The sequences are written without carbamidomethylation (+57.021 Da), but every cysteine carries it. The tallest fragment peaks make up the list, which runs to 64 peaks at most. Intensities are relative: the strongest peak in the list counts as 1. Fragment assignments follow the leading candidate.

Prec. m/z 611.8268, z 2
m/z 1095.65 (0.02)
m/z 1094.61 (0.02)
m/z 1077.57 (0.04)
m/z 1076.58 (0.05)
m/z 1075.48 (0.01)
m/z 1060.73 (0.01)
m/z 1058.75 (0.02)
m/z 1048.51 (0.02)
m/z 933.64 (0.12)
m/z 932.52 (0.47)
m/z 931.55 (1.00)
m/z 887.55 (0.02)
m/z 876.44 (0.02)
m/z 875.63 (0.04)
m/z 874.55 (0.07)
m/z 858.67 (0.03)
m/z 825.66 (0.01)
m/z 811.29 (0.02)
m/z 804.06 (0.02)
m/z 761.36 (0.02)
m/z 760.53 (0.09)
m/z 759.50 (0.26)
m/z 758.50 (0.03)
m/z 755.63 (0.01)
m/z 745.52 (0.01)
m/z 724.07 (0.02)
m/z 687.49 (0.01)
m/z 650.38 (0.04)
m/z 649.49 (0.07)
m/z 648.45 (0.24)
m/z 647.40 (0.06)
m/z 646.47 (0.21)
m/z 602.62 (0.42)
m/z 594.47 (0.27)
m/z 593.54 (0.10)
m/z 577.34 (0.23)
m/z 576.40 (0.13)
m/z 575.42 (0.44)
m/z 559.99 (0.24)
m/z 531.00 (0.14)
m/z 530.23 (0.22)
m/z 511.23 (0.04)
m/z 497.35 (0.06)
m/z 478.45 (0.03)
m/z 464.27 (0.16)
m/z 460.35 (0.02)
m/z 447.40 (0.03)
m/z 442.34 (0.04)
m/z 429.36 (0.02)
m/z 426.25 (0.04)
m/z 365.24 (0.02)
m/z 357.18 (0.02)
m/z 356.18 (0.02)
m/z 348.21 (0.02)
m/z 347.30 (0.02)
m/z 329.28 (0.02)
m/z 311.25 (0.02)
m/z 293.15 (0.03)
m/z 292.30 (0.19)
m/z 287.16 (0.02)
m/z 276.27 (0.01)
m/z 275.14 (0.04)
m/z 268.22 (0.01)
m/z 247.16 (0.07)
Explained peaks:
y2 +W[+31.9898]K 365.24
y3 +L 478.45
y4 +P 575.42
y5 +A 646.47
y6 +L 759.50
y7 +D 874.55
y8 +G 931.55
b2 +YK 292.30
b4 +GD 464.27
b5 +L 577.34
b6 +A 648.45
b8 +PL 858.67
b9 +W[+31.9898] 1076.58
y2-NH3 348.21
y3-H2O 460.35
b2-NH3 275.14
b4-NH3 447.40
prec-H2O^2 602.62
y4+i 576.40
y5+i 647.40
b6+i 649.49
y6+i 760.53
y7+i 875.63
y8+i 932.52
b9+i 1077.57
Suggested sequence: YKGDLAPLW[+31.9898]K, 0.90
Modified residues: dioxidation on W9 | Elemental formula: C58H87N13O16 | Matched intensity: 70% | Protein match: Regulator of nonsense transcripts 1 (UPF1, Q92900) | Residues: 377-386 | Order not fixed by the main ion series: Y1-K2

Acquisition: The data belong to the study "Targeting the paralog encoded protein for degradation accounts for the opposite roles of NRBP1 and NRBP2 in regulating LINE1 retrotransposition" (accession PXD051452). The sample was taken from Homo sapiens. The study asks how the paralogous pseudokinases NRBP1 and NRBP2 regulate LINE1 retrotransposition. Endogenous NRBP1/2 was immunoprecipitated from MCF-7 cells with an antibody recognising both proteins and compared with a normal rabbit IgG control, in three replicates, to define the interactome. Sample details: strain: MCF-7; material: cells; extract: immunoprecipitate, in-gel trypsin digest. For digestion, trypsin was used. Low-resolution MS/MS; allow 0.5 m/z on fragment masses.